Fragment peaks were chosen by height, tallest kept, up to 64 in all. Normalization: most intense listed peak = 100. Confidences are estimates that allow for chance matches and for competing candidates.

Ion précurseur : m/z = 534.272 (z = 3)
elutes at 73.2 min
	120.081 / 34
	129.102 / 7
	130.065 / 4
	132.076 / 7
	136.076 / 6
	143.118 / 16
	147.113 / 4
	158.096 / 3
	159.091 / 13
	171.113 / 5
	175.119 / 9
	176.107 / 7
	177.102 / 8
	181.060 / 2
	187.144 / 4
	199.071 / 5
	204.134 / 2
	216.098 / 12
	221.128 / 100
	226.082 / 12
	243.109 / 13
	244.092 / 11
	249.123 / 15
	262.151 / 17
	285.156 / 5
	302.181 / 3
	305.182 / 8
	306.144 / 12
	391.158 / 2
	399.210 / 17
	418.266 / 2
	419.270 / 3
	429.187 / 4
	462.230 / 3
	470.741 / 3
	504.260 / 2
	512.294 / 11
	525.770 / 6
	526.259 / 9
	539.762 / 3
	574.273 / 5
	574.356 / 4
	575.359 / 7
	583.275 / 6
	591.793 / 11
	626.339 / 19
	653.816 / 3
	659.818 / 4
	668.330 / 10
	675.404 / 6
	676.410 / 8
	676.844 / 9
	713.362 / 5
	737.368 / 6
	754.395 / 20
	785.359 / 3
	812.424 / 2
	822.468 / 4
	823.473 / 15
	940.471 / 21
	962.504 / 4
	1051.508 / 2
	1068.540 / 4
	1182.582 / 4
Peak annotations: y1 175.119; y2 262.151; y3 399.210; y4 512.294; y5 626.339; y6 754.395; y7 940.471; y7++ 470.741; y8 1068.540; y9 1182.582; y9++ 591.793; y11++ 676.844; b2 249.123; b3 306.144; y6-NH3 737.368; y7-NH3++ 462.230; y8-NH3 1051.508; y8-H2O++ 525.770; y8-NH3++ 526.259; y9-NH3++ 583.275; y11-NH3++ 668.330; a2 221.128; int(GI-CO) 143.118; int(GI) 171.113; int(NQ) 243.109; int(GIN) 285.156; int(NQW) 429.187; immonium F 120.081; immonium W 159.091
Call: TFGINQWQNLHSR 99%
Calculated mass: 1599.7906 Da; Source protein: Eukaryotic translation initiation factor 3 subunit M (v1g192238, A7SPX9); Organism: Nematostella vectensis; Neutral mass: 1599.794 Da; Order taken from the database: T1-F2

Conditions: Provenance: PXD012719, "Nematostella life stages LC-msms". Species sampled: Nematostella vectensis. Proteolytic enzyme: trypsin. The fragmentation method was HCD, and the measurements were made on Q Exactive.